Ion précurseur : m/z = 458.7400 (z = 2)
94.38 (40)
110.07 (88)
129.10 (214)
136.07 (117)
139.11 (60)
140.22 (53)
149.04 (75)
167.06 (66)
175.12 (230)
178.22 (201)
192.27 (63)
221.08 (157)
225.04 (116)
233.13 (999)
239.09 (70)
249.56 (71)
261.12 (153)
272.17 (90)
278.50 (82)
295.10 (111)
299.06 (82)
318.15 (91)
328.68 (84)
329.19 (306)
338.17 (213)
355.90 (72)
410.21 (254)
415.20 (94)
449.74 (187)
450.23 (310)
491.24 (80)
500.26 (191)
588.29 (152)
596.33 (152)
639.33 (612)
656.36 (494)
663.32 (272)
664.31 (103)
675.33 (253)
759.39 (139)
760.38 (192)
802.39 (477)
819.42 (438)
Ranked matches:
  PYGGGRPGR (confidence 0.98)
Chemical formula: C39H61N15O11
Theoretical neutral mass: 915.4675 Da
Error: -2.2 ppm
Backbone bonds with an ion: 5 of 8
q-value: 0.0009
Protein: Small ribosomal subunit protein uS4 (RPS9, P46781)
Species: Homo sapiens
Measured neutral mass: 915.465 Da
Stretches of unproven order: G4-R6, P7-G8
Peak labels:
- a2, 233.13
- y7-17, 639.33
- y7, 656.36
- y8-17, 802.39
- y8, 819.42
- p-17^2, 450.23
- y3, 329.19
- y8^2, 410.21
- y1, 175.12
- p-18^2, 449.74
- b2, 261.12
- b6, 588.29
- imm(Y), 136.07
- b3, 318.15
- y7^2, 328.68

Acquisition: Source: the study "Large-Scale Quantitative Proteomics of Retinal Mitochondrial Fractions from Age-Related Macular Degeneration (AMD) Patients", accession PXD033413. Organism(s): Homo sapiens. Sample conditions: material: retinal pigment epithelium, organelle-enriched fraction; clinical group: early AMD (Minnesota Grading System stage 2). The peptides result from digestion with trypsin. MS instrument: Orbitrap Fusion Lumos.